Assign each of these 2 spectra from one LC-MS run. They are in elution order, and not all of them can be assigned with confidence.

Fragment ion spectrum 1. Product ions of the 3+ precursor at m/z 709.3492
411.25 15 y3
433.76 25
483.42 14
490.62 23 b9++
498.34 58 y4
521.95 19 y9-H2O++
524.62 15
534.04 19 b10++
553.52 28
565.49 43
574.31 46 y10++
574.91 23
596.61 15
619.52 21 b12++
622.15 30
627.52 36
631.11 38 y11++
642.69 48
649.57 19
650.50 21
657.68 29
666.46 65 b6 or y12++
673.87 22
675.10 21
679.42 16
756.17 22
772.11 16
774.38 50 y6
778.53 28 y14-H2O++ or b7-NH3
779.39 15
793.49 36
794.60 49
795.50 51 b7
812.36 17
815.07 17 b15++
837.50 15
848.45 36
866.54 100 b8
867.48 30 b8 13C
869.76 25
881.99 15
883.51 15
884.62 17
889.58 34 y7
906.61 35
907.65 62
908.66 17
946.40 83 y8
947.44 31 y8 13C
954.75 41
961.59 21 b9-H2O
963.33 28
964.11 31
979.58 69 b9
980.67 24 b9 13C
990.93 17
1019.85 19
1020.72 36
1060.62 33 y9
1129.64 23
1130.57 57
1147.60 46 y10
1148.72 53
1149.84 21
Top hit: VTE(-18.01)QLIEAISNGDFESYTK
Posterior probability: 45%
Alternative assignments: VT(-18.01)EQLIEAISNGDFESYTK (prob. 30%); VTEQLIE(-18.01)AISNGDFESYTK (prob. 10%)

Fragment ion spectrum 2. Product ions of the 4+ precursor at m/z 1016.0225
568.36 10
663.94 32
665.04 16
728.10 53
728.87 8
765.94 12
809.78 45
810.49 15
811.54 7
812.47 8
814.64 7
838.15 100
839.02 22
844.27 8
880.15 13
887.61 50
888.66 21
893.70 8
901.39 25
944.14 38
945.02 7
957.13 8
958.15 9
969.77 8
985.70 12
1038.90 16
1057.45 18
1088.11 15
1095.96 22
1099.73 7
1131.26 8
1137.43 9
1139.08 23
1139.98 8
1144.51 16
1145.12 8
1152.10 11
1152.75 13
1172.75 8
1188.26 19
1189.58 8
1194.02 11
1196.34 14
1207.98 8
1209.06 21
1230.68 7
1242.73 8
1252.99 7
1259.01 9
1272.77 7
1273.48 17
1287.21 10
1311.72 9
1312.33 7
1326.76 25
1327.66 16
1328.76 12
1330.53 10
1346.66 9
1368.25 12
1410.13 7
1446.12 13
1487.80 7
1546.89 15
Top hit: unidentified

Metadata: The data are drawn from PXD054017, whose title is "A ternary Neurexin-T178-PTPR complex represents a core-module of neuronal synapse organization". Species in the dataset: Mus musculus and Rattus norvegicus. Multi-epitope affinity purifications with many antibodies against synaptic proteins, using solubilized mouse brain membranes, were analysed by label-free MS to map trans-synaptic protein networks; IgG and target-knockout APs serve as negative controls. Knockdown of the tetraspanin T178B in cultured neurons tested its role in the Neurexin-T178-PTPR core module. Sample conditions: material: brain membrane fraction; treatment: control IgG affinity purification; method: Orbitrap Elite, CID top10. Peptides were produced with trypsin as the protease. Fragmentation type: CID. Fragments were measured at unit resolution, so match them within 0.5 m/z.